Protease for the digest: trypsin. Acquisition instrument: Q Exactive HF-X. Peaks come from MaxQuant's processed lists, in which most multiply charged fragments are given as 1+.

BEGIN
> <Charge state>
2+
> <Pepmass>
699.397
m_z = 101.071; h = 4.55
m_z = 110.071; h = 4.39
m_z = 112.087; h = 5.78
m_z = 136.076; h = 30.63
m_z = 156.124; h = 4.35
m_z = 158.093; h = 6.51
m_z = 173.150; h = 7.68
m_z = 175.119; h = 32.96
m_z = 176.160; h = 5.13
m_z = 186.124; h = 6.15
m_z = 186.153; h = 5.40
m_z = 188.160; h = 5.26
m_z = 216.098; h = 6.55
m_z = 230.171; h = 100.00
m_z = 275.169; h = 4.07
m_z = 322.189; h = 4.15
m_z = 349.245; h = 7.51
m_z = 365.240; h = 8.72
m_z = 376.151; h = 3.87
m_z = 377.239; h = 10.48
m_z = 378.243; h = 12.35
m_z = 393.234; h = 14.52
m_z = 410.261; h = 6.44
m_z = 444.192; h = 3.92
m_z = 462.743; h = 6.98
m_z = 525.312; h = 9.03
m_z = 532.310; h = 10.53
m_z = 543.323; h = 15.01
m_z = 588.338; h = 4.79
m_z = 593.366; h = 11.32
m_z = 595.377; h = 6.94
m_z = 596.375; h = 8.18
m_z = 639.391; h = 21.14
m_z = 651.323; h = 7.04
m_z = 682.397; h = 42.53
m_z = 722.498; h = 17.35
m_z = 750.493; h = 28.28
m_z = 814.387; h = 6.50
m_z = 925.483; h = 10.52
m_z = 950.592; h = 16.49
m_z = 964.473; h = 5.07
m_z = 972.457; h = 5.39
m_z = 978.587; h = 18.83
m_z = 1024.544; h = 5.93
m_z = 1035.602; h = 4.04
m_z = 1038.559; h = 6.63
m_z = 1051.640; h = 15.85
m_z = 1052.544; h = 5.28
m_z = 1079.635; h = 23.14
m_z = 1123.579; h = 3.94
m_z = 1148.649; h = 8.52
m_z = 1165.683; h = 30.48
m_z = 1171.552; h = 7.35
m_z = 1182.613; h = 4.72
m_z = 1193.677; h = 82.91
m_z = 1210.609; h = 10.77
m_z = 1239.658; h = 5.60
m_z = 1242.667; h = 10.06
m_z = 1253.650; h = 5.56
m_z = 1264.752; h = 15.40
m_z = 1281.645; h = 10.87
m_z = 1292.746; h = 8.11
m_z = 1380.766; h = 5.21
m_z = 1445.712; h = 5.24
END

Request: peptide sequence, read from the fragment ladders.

The precursor ion (m/z 699.397, charge 2+) has a neutral mass of 1396.779 Da.

b series, reading in from the N-terminus, initial value a proton (1.007):
b1 393.234: +392.227 = Y with the terminal +229.16
b2 750.493: +357.259 = K(+229.16)
b4 978.587: +228.094 = maybe D + L/I, or E + V, or M + P, or N + N; order not shown
b5 1079.635: +101.048 = T
b6 1193.677: +114.042 = N
b7 1292.746: +99.069 = V
The last b ion falls 87.03 short of MH+ minus water, which corresponds to S

Result: [TMT6plex]-YK[TMT6plex][228.094 Da]TNVS, incomplete where a mass is shown.

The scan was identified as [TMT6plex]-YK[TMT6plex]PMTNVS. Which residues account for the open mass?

PM weighs 228.093, for the gap of 228.094.
Peptide mass: 1396.779 Da (calculated).

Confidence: secure, 98%
Peak assignments:
b(1)+ +[TMT6plex]-Y: 393.234
b(2)+ +K[TMT6plex]: 750.493
b(4)+ +PM: 978.587
b(5)+ +T: 1079.635
b(6)+ +N: 1193.677
b(7)+ +V: 1292.746
b(6)-H2O++: 588.338
a(1)+: 365.240
a(2)+: 722.498
a(4)+: 950.592
a(5)+: 1051.640
a(6)+: 1165.683
a(7)+: 1264.752
int. PMTN: 444.192
immonium Y: 136.076
whole tag: 230.171